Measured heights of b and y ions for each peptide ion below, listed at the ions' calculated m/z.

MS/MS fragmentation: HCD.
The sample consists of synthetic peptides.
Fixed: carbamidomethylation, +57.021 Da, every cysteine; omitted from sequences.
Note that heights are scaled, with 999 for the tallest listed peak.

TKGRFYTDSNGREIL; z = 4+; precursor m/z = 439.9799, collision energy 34
132.1019	999	y1
222.1399	27	b4++
230.1499	123	b2
245.1860	25	y2
377.2057	158	b6++
427.7296	120	b7++
443.2725	30	b4
461.8970	102	b12+++
485.2431	224	b8++
504.9112	152	b13+++
528.7591	46	b9++
530.3297	39	y4
587.3511	350	y5
692.3419	227	b12++
701.3940	61	y6
753.4042	111	b6
756.8631	139	b13++
854.4519	39	b7
969.4789	87	b8

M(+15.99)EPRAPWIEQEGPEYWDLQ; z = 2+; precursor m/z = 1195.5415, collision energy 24
147.0764	91	y1
260.1605	97	y2
375.1874	64	y3
530.2391	45	b4
561.2667	209	y4
601.2762	397	b5
720.8325	40	b12++
724.3301	104	y5
833.8801	66	b14++
884.4083	157	b7
915.4118	328	b15++
950.4254	172	y7
997.4924	471	b8
1007.4469	336	y8
1008.4515	548	b16++
1057.5026	300	y17++
1065.9650	879	b17++
1122.5070	999	b18++
1126.5350	280	b9
1136.4895	110	y9
1254.5936	208	b10
1264.5481	144	y10
1383.6361	461	b11
1393.5907	132	y11
1440.6576	191	b12
1666.7529	139	b14
1789.8068	142	y14
1829.8163	160	b15

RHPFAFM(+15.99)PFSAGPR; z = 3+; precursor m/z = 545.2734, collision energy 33
175.1190	34	y1
196.1137	4	b3++
269.6479	88	b4++
272.1717	11	y2
294.1673	127	b2
305.1664	253	b5++
329.1932	41	y3
366.1954	101	y7++
378.7007	177	b6++
391.2201	14	b3
400.2303	77	y4
439.7131	19	y8++
452.2184	146	b7++
487.2623	295	y5
538.2885	71	b4
609.3256	354	b5
634.3307	145	y6
731.3835	999	y7
756.3940	336	b6
878.4189	28	y8
903.4294	88	b7
1025.4873	8	y9
1096.5244	6	y10

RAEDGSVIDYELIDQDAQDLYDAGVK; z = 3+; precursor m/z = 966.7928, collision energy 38
147.1128	218	y1
246.1812	48	y2
303.2027	152	y3
374.2398	384	y4
414.7141	55	b8++
472.2150	472	b4
489.2667	275	y5
616.2686	118	b6
652.3301	224	y6
715.3369	436	b7
765.4141	133	y7
828.4210	276	b8
880.4411	153	y8
943.4479	999	b9
1008.4996	81	y9
1079.5367	147	y10
1106.5112	163	b10
1194.5637	100	y11
1235.5538	525	b11
1348.6379	190	b12
1437.6492	97	y13

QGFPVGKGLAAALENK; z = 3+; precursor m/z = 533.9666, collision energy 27
147.1128	23	y1
186.0873	88	b2
252.1448	11	y4++
261.1557	141	y2
287.6634	23	y5++
323.1819	38	y6++
333.1557	225	b3
358.7005	23	y7++
390.1983	66	y3
503.2824	135	y4
507.8008	28	y10++
529.2769	11	b5
536.3115	264	y11++
574.3195	217	y5
585.8457	136	y12++
634.3721	999	y13++
645.3566	243	y6
707.9062	163	y14++
716.3937	236	y7
736.4170	141	y15++
829.4778	28	y8
886.4993	152	y9
1071.6157	47	y11

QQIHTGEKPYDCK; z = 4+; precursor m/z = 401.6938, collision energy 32
147.1128	192	y1
307.1435	999	y2
341.6469	501	y5++
397.6932	113	b7++
405.6944	52	y6++
412.1889	318	y10+++
422.1704	274	y3
433.2106	52	b11+++
449.8836	117	y11+++
486.5541	78	b12+++
498.7264	216	y8++
549.2502	300	y9++
585.2337	361	y4
617.7797	76	y10++
649.3122	75	b11++
682.2865	693	y5